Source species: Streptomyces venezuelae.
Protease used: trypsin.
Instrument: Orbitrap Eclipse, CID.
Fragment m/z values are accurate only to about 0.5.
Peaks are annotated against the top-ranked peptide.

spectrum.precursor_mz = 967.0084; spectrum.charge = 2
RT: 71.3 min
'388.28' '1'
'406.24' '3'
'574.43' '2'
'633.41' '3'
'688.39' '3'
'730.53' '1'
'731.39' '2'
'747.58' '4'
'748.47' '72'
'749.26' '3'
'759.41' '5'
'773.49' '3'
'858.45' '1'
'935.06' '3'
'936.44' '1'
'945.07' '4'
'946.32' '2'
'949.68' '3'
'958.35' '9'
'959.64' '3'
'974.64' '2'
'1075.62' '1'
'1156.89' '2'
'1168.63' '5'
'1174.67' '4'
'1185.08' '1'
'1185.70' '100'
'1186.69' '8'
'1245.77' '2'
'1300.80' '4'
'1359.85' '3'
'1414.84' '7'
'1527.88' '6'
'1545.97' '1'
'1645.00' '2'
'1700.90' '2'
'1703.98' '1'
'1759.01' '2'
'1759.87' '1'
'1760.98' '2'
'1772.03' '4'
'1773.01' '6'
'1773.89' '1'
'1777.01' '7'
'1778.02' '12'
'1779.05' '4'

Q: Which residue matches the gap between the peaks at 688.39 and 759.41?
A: The peaks are 71.02 apart, matching alanine (A) with residue mass 71.04.

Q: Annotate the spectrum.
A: 388.28: y3 | 406.24: b1 | 574.43: y4 | 633.41: b3 | 688.39: y5 | 730.53: b4-H2O | 748.47: b4 | 759.41: y6 | 958.35: p-H2O(2+) | 959.64: y8 | 974.64: b6 | 1075.62: b7 | 1168.63: y10-NH3 | 1174.67: b8 | 1185.70: y10 | 1186.69: y10 isotope | 1245.77: b9 | 1300.80: y11 | 1359.85: b10 | 1414.84: y12 | 1545.97: b11 | 1645.00: b12 | 1759.01: b13 | 1759.87: b13 isotope

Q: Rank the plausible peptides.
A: [+304.2071]-TLNDPETVANWVNR
Estimated confidence: almost certain, 99%

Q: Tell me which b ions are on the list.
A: b1, b3, b4, b6, b7, b8, b9, b10, b11, b12 and b13.